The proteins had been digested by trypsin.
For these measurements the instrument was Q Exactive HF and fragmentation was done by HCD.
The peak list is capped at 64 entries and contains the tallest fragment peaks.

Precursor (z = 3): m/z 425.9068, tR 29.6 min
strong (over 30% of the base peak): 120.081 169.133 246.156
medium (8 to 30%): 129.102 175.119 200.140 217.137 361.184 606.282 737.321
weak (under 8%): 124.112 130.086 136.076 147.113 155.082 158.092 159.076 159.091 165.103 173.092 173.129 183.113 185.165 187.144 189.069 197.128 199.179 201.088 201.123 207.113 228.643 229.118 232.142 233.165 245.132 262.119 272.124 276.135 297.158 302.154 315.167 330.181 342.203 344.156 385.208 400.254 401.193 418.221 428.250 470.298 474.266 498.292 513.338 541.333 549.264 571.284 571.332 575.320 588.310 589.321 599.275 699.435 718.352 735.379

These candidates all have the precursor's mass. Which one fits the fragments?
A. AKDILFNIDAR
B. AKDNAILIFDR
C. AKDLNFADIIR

Pick A, AKDILFNIDAR.

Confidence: 99%
Peak identities: 120.08: F immonium, 158.09: y1-NH3, 175.12: y1, 183.11: b2-NH3, 200.14: b2, 201.12: internal DI-CO, 229.12: internal DI, 246.16: y2, 262.12: internal FN, 297.16: b3-H2O, 315.17: b3, 342.20: internal DIL, 344.16: y3-NH3, 361.18: y3, 400.25: a4, 428.25: b4, 470.30: internal KDIL, 474.27: y4, 513.34: a5, 541.33: b5, 571.28: y5-NH3, 588.31: y5, 718.35: y6-NH3, 735.38: y6